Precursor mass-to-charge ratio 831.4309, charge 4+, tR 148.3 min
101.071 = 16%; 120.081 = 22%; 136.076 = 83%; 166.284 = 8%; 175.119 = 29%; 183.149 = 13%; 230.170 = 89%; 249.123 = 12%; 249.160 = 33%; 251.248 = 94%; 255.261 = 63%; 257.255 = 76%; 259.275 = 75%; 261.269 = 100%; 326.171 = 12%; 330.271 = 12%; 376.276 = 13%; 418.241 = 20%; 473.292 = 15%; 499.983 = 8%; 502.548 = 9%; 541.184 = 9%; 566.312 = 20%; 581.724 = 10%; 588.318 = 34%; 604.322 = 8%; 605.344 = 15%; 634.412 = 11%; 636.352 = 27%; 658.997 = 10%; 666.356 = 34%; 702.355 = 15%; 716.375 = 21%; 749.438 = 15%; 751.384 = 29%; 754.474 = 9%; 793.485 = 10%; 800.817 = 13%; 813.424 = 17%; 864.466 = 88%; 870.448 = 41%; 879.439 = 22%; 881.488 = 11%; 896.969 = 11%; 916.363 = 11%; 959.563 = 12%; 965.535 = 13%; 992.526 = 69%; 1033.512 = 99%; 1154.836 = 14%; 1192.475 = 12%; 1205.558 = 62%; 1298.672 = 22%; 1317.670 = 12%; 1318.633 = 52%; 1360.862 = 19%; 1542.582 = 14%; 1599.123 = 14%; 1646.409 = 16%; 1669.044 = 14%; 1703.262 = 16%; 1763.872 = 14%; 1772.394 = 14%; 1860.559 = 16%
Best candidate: LYK[+229.1629]DDQPLDDNK[+229.1629]TLGDYGFTFATAR (almost certain, 99%)
Mods: a TMT 6/10/11-plex tag on K3 and a TMT 6/10/11-plex tag on K12
Elemental formula: C144[13C]8H230N34[15N]2O47
Calculated monoisotopic mass: 3321.6923 Da
Error: +0.7 ppm
Share of listed intensity explained: 50%
Cleavages seen: 12 of 24
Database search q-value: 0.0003
Peak annotations:
175.119,y1
418.241,y4
666.356,y6
813.424,y7
870.448,y8
1033.512,y9
1205.558,y11
1318.633,y12
634.412,b3
749.438,b4
864.466,b5
992.526,b6
249.160,a2
326.171,int PLD
588.318,int K[+229.1629]DD
636.352,int YK[+229.1629]D
716.375,int K[+229.1629]DDQ
751.384,int YK[+229.1629]DD
101.071,immonium Q
120.081,immonium F
136.076,immonium Y
230.170,intact tag

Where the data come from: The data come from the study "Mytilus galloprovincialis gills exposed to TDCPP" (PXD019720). The biological material was derived from Mytilus galloprovincialis. The proteins were cleaved with trypsin. Acquired on LTQ Orbitrap Elite.